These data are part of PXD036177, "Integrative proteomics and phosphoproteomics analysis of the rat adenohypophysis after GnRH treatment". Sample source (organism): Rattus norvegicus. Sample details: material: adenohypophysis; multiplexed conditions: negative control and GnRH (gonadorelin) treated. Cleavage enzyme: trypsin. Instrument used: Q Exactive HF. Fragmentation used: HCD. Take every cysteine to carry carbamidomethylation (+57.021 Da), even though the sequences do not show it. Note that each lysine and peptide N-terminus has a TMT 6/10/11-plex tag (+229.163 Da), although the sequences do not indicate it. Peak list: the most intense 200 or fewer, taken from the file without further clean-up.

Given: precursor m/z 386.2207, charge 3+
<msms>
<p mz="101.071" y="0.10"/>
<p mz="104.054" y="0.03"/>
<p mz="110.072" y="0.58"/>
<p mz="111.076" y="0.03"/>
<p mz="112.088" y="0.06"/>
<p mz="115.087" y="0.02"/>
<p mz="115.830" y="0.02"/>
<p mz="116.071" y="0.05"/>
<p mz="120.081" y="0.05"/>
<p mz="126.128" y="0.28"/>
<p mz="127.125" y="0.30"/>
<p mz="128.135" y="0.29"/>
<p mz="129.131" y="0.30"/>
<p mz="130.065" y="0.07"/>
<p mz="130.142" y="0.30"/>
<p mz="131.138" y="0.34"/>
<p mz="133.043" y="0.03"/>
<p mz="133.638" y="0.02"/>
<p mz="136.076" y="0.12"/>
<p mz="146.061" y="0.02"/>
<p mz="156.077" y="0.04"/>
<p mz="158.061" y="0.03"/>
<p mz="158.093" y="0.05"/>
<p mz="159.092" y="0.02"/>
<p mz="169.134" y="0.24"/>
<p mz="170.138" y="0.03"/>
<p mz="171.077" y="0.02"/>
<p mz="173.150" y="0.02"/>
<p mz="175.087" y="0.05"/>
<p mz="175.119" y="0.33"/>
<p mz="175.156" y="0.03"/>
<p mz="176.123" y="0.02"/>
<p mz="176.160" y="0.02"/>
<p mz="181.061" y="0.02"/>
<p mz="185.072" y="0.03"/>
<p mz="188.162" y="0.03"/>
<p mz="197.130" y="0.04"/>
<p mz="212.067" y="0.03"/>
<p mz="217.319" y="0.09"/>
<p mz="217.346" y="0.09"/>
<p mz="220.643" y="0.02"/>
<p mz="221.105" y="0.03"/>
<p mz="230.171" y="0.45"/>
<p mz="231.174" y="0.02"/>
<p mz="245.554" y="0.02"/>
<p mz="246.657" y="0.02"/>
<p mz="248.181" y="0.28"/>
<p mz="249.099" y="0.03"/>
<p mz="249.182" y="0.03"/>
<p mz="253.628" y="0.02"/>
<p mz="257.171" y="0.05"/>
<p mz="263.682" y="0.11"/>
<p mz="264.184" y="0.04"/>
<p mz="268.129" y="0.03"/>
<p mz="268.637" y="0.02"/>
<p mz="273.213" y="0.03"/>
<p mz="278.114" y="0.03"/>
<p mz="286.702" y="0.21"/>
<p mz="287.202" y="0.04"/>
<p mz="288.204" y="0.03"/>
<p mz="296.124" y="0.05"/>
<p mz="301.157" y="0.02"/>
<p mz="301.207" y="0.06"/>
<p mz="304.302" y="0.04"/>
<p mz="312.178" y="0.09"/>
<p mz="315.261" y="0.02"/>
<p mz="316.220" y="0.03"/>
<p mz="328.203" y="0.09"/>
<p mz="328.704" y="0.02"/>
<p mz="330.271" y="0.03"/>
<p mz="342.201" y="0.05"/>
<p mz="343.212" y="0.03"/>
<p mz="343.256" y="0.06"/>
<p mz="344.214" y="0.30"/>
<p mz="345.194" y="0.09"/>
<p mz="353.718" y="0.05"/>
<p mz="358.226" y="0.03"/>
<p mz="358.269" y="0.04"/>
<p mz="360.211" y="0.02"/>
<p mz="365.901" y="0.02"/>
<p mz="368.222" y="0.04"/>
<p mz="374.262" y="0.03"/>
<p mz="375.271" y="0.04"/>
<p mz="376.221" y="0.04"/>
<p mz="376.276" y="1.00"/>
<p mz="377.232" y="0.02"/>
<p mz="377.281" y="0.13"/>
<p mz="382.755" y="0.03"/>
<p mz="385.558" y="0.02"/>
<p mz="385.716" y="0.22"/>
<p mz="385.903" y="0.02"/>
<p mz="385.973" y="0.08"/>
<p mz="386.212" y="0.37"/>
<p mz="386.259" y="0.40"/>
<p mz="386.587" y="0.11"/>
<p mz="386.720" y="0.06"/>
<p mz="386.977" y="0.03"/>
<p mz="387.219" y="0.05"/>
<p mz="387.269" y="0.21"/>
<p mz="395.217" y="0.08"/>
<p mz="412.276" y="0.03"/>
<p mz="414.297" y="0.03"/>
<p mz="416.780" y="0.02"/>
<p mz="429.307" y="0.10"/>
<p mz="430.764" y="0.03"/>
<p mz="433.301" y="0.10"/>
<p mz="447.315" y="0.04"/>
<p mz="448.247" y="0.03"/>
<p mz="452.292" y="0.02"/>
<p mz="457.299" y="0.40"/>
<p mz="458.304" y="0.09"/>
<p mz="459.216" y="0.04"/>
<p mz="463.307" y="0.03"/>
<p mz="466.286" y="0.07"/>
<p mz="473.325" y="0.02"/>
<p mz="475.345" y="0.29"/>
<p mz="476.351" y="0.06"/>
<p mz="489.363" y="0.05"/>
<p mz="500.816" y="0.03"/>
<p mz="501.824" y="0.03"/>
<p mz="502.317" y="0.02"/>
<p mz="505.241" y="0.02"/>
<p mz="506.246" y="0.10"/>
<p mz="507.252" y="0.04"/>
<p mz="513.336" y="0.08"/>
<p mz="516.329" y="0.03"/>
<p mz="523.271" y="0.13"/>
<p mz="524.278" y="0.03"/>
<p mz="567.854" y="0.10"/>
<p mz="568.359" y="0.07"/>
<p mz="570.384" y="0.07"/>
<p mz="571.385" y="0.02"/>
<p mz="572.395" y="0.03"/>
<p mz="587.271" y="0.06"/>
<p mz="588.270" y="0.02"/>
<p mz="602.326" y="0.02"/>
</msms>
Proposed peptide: NLLQM(ox)HR, probability 0.99
Calculated monoisotopic mass: 1155.6386 Da
Mass error: +1.5 ppm
Bond coverage: 6 of 6
Measured neutral mass: 1155.640 Da
Peak annotations: 175.119: y1+ | 312.178: y2+ | 459.216: y3+ | 587.271: y4+ | 344.214: b1+ | 457.299: b2+ | 570.384: b3+ | 158.093: y1-NH3+ | 395.217: y3-CH4SO+ | 523.271: y4-CH4SO+ | 316.220: a1+ | 429.307: a2+ | 101.071: Q immonium | 104.054: M immonium | 110.072: H immonium | 112.088: R-NH3 immonium | 230.171: whole tag | 126.128: reporter | 127.125: reporter | 128.135: reporter | 129.131: reporter | 130.142: reporter | 131.138: reporter | 111.076: H immonium iso1 | 176.123: y1+ iso1 | 231.174: whole tag iso1 | 458.304: b2+ iso1 | 524.278: y4-CH4SO+ iso1 | 571.385: b3+ iso1 | 588.270: y4+ iso1